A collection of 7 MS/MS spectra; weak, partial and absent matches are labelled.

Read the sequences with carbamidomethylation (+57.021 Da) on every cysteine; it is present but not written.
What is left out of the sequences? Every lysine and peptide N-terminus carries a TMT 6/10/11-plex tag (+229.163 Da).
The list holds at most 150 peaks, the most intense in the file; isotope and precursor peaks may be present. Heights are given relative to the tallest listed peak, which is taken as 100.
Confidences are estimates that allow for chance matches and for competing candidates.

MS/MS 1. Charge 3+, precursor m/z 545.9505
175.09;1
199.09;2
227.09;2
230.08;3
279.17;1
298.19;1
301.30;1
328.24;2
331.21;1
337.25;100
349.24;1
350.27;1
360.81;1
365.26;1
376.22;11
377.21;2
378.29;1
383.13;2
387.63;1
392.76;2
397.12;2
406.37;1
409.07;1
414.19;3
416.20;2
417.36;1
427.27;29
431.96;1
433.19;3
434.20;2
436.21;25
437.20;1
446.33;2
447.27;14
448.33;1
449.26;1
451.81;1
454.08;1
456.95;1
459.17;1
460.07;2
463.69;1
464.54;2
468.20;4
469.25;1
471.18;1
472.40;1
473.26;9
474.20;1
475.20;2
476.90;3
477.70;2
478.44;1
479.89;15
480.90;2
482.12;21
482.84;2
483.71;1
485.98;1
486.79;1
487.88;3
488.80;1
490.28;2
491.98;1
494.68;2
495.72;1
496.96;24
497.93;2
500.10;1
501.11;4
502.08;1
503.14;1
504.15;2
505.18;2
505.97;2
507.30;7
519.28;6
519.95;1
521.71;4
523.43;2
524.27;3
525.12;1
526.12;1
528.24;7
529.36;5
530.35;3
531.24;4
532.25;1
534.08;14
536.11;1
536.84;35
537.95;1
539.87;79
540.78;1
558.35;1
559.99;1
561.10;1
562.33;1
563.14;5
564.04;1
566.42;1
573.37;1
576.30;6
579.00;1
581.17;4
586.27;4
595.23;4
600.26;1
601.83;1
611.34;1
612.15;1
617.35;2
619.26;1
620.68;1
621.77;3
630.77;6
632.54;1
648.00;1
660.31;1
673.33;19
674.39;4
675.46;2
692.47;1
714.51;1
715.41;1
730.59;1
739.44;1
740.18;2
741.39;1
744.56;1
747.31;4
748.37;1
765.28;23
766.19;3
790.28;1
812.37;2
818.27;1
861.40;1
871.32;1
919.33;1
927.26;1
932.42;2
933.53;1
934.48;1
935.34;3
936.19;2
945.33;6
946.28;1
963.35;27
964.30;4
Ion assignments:
376.22 y1 +K
447.27 y2 +A
576.30 y3 +E
673.33 y4 +P
337.25 y4++
436.21 y6++ +PT
479.89 y7++ +S
528.24 y8++ +P
581.17 b3 +S[Phospho]PS
765.28 b5 +PS
963.35 b7 +PT
595.23 b9++ +PE
630.77 b10++ +A
427.27 y6-H2O++
747.31 b5-H2O
433.19 b7-H3PO4++
473.26 b7-H2O++
521.71 b8-H2O++
621.77 b10-H2O++
482.12 b7++ or b8-H3PO4++
539.87 precursor-H2O+++
377.21 y1 isotope
448.33 y2 isotope
674.39 y4 isotope
748.37 b5-H2O isotope
766.19 b5 isotope
964.30 b7 isotope
Match: S[Phospho]PSPSPTPEAK (0.55) or SPS[Phospho]PSPTPEAK (0.40)
Too few site-determining ions to place the modification firmly.
From protein: SWI/SNF complex subunit SMARCC2 (SMARCC2, Q8TAQ2)

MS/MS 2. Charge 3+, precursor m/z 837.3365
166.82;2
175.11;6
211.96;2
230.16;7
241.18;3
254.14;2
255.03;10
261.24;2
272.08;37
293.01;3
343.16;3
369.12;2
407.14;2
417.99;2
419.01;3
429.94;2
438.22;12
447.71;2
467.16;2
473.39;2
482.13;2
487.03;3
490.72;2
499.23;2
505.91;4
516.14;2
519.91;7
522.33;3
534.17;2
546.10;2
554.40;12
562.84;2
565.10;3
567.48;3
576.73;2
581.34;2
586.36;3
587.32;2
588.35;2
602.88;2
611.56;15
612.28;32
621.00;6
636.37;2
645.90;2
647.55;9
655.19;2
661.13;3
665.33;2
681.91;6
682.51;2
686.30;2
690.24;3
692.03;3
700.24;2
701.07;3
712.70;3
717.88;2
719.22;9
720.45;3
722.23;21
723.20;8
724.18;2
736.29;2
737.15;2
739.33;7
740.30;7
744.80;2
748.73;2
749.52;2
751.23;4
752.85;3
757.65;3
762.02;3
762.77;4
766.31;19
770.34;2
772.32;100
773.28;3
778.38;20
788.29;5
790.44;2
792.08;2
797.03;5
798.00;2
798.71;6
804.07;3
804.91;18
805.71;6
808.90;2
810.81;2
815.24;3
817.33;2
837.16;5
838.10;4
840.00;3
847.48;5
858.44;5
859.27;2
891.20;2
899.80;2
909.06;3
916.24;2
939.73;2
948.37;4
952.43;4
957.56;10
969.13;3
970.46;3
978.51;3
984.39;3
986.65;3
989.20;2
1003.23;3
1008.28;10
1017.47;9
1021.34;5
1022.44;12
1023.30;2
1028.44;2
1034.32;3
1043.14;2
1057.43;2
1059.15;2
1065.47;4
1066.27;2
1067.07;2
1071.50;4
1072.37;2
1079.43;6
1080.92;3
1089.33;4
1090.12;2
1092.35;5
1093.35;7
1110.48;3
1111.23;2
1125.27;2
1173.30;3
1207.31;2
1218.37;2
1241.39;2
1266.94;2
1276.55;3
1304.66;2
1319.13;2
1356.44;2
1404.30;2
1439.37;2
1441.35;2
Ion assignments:
175.11 y1 +R
272.08 y2 +P
722.23 y6
952.43 y8 +DD
343.16 b1 +L
719.22 b5
438.22 b6++ +R
255.03 y2-NH3
1092.35 y10-H3PO4
554.40 b8-H3PO4++
612.28 b9-H3PO4++
647.55 b10-H3PO4++
788.29 b12-H3PO4++
804.91 precursor-H3PO4+++
723.20 y6 isotope
Match: LSSSDRYS[Phospho]DAS[Phospho]DDSFSEPR (0.95)
Mods: phosphorylation on S8 and phosphorylation on S11 | Chemical formula: C94[13C]4H151N26[15N]O46P2 | Explained intensity: 25% | From protein: CTP synthase 2 (CTPS2, Q9NRF8)

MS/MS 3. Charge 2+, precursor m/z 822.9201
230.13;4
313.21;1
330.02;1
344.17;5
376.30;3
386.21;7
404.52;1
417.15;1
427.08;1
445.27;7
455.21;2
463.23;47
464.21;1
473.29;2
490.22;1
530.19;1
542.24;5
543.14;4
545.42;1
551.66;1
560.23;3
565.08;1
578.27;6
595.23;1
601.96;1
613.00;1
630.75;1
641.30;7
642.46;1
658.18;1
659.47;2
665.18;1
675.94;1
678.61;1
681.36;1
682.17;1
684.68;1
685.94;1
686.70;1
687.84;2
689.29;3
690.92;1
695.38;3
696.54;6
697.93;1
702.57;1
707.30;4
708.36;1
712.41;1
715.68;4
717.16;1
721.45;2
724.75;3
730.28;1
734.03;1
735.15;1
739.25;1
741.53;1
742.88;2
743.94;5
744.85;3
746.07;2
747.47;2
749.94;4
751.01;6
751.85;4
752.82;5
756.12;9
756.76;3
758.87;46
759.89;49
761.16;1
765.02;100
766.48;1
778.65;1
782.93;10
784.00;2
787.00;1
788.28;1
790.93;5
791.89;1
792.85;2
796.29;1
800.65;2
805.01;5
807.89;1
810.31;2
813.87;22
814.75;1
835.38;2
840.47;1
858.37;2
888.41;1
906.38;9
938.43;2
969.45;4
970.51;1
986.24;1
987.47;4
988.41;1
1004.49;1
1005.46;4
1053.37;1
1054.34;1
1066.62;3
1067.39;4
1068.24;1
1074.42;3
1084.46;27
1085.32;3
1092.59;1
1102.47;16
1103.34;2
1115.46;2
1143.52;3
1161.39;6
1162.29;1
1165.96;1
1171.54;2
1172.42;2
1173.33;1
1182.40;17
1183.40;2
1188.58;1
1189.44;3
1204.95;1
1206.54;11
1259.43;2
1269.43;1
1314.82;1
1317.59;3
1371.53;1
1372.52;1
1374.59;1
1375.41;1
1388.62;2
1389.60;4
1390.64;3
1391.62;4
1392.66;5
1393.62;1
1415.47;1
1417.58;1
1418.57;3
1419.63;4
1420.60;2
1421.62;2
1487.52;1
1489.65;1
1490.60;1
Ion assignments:
376.30 y1 +K
463.23 y2 +S
578.27 y3 +D
707.30 y4 +E
906.38 y6 +AQ
1005.46 y7 +V
1259.43 y9 +SS[Phospho]
386.21 b1 +R
810.31 b5
1067.39 b7 +QE
1182.40 b8 +D
560.23 y3-H2O
689.29 y4-H2O
987.47 y7-H2O
1074.42 y8-H3PO4
1161.39 y9-H3PO4
542.24 b3-H3PO4
641.30 b4-H3PO4
712.41 b5-H3PO4
840.47 b6-H3PO4
969.45 b7-H3PO4
1084.46 b8-H3PO4
1171.54 b9-H3PO4
813.87 precursor-H2O++
464.21 y2 isotope
642.46 b4-H3PO4 isotope
708.36 y4 isotope
970.51 b7-H3PO4 isotope
1068.24 b7 isotope
1085.32 b8-H3PO4 isotope
1162.29 y9-H3PO4 isotope
1172.42 b9-H3PO4 isotope
1183.40 b8 isotope
Match: RSS[Phospho]VAQEDSK (0.90) or RS[Phospho]SVAQEDSK (0.05)
Too few site-determining ions to place the modification firmly.
Mods: phosphorylation on S3 | Chemical formula: C59[13C]8H116N17[15N]2O26P | Explained intensity: 31% | From protein: Pleckstrin homology domain-containing family G member 3 (PLEKHG3, A1L390)

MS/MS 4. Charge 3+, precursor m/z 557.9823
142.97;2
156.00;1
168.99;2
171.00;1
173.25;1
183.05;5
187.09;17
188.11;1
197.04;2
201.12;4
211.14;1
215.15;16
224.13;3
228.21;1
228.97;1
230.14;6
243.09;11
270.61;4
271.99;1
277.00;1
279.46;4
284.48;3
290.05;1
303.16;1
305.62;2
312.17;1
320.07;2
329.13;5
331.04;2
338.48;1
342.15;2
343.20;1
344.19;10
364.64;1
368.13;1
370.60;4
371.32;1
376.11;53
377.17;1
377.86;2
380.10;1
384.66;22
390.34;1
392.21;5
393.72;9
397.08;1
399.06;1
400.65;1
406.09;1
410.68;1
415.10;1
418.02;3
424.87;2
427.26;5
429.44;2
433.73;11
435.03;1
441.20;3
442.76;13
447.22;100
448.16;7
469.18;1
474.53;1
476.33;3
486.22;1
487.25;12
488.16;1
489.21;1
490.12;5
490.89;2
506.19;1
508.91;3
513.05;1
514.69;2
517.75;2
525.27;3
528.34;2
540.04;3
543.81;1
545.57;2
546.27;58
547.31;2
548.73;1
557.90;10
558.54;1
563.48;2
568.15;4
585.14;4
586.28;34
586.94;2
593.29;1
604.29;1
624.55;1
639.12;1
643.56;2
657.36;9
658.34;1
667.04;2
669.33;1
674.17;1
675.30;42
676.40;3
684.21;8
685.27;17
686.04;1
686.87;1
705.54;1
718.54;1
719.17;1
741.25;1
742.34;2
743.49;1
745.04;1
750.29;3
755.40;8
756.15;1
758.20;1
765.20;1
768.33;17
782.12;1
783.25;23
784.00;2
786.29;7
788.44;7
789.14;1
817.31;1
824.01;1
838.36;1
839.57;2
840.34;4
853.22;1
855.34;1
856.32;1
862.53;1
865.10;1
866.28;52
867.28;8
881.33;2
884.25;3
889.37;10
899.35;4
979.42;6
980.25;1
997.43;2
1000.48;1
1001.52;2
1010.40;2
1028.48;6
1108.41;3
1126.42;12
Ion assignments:
376.11 y1 +K
447.22 y2 +A
224.13 y2++
546.27 y3 +V
675.30 y4 +E
788.44 y5 +L
889.37 y6 +T
585.14 b3 +TSS[Phospho]
684.21 b4 +V
783.25 b5 +V
392.21 b5++
884.25 b6 +T
442.76 b6++
1126.42 b8 +LE
657.36 y4-H2O
487.25 b3-H3PO4
586.28 b4-H3PO4
685.27 b5-H3PO4
786.29 b6-H3PO4
866.28 b6-H2O
393.72 b6-H3PO4++
433.73 b6-H2O++
899.35 b7-H3PO4
979.42 b7-H2O
1028.48 b8-H3PO4
1108.41 b8-H2O
514.69 b8-H3PO4++
377.17 y1 isotope
448.16 y2 isotope
488.16 b3-H3PO4 isotope
547.31 y3 isotope
658.34 y4-H2O isotope
676.40 y4 isotope
867.28 b6-H2O isotope
980.25 b7-H2O isotope
Match: TSS[Phospho]VVTLEVAK (0.75) or TS[Phospho]SVVTLEVAK (0.20)
Too few site-determining ions to place the modification firmly.
From protein: Afadin (AFDN, P55196)

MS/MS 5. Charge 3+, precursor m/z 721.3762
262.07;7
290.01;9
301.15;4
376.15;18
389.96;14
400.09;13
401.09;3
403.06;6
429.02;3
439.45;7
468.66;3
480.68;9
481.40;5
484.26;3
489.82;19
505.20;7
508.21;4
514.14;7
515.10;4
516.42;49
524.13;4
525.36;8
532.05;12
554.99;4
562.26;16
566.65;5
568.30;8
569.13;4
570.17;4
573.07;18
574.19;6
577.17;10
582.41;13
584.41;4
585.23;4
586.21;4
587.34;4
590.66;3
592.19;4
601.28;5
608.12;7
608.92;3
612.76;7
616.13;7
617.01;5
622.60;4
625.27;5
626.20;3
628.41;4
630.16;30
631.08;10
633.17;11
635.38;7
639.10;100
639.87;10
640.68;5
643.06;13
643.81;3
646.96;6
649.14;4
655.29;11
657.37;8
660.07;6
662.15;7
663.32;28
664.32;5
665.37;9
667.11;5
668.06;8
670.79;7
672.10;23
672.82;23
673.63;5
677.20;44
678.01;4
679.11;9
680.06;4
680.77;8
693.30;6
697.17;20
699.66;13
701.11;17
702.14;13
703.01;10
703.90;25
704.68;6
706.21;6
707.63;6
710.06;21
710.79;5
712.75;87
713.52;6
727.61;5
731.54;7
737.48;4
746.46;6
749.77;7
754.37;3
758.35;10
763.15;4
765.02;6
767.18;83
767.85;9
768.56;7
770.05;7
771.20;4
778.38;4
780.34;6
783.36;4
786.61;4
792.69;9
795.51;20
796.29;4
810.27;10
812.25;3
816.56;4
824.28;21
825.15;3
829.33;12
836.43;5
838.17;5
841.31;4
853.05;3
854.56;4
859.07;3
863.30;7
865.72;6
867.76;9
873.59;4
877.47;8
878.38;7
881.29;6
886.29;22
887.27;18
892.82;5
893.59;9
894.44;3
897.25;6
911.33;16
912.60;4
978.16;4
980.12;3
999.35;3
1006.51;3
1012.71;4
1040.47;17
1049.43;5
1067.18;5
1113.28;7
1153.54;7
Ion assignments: no ion series assigned
Match: not identified

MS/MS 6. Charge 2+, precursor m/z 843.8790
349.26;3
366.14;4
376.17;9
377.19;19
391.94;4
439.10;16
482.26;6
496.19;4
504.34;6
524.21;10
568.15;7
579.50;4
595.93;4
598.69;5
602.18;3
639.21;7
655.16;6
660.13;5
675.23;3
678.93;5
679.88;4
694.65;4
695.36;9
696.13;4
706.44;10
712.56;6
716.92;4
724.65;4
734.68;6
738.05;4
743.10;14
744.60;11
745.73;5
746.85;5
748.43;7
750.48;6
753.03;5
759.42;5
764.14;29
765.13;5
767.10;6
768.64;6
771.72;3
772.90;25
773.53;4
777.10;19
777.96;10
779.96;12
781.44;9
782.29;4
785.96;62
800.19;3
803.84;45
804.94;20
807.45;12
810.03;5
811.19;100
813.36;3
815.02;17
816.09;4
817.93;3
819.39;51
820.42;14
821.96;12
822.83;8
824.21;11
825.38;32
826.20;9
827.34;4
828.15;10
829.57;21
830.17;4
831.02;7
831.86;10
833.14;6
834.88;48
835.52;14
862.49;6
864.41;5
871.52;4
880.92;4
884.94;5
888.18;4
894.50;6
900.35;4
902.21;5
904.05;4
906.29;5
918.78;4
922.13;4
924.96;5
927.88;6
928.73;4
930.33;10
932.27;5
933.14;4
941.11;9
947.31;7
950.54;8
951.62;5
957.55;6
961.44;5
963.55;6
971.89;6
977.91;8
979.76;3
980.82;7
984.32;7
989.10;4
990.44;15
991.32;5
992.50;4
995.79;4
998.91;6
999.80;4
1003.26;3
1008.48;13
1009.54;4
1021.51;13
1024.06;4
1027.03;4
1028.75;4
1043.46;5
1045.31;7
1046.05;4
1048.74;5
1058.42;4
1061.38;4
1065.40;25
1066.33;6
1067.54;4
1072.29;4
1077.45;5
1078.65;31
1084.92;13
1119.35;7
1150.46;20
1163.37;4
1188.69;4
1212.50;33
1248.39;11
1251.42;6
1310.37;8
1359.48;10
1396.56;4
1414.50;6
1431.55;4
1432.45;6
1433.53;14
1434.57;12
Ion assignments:
439.10 y3 +TYR
568.15 y4 +E
639.21 y5 +A
825.38 y6 +W
1163.37 y9 +GNS[Phospho]
377.19 b1 +F
524.21 b2 +F
695.36 b4 +GN
1248.39 b8
894.50 y7-H3PO4
1008.48 y8-H3PO4
1065.40 y9-H3PO4
1212.50 y10-H3PO4
950.54 b6-H3PO4
1021.51 b7-H3PO4
1150.46 b8-H3PO4
1251.42 b9-H3PO4
1414.50 b10-H3PO4
349.26 a1
496.19 a2
834.88 precursor-H2O++
826.20 y6 isotope
951.62 b6-H3PO4 isotope
1009.54 y8-H3PO4 isotope
1066.33 y9-H3PO4 isotope
Match: FFGNS[Phospho]WAETYR (0.99)
Mods: phosphorylation on S5 | Chemical formula: C73[13C]4H105N17[15N]O23P | Explained intensity: 23% | From protein: Aflatoxin B1 aldehyde reductase member 2 (AKR7A2, O43488)

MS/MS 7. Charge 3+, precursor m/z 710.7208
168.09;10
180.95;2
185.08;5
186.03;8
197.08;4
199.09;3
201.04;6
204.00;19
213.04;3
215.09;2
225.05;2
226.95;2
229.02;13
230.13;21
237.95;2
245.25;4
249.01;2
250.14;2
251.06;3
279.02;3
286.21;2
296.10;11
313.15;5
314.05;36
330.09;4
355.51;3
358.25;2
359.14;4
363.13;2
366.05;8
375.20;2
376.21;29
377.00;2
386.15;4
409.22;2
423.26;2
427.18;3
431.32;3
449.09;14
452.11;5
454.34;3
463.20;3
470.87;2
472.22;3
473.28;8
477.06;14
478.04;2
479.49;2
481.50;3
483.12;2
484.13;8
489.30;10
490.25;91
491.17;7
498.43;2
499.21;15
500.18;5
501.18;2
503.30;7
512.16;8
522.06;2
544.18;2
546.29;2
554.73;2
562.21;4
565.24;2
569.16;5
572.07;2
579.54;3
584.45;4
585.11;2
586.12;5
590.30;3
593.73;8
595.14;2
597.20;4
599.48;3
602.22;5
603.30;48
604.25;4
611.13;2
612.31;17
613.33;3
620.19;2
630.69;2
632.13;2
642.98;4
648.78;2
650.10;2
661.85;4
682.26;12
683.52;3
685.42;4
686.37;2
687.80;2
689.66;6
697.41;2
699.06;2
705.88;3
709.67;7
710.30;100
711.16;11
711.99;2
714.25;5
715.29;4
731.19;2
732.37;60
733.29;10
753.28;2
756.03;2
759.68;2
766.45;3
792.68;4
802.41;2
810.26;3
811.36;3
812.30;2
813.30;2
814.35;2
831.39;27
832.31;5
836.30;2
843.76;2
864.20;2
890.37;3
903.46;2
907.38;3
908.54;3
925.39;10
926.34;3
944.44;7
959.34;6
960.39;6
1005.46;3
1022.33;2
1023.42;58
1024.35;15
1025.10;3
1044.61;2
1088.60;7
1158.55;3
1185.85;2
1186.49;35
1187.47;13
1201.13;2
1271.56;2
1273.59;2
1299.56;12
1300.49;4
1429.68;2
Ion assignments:
376.21 y1 +K
490.25 y2 +N
603.30 y3 +I
732.37 y4 +E
831.39 y5 +V
944.44 y6 +L
484.13 b2 +S[Phospho]S
597.20 b3 +L
1023.42 b7
512.16 b7++
1186.49 b8 +Y
593.73 b8++
1299.56 b9 +L
386.15 b2-H3PO4
499.21 b3-H3PO4
890.37 b6-H2O
925.39 b7-H3PO4
1088.60 b8-H3PO4
1429.68 b11-H3PO4
682.26 a4
473.28 y2-NH3 or y6++
612.31 b4-H3PO4 or y8++
491.17 y2 isotope
500.18 b3-H3PO4 isotope
604.25 y3 isotope
733.29 y4 isotope
832.31 y5 isotope
926.34 b7-H3PO4 isotope
1024.35 b7 isotope
1187.47 b8 isotope
1300.49 b9 isotope
Match: S[Phospho]SLLPTDYLVEINK (0.65) or SS[Phospho]LLPTDYLVEINK (0.30)
Too few site-determining ions to place the modification firmly.
From protein: Utrophin (UTRN, P46939)

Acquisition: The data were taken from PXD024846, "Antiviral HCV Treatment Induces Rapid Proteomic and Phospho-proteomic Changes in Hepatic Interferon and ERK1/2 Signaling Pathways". Sample species: Homo sapiens. The measurements were made on Orbitrap Fusion. Fragments were measured at unit resolution, so match them within 0.5 m/z.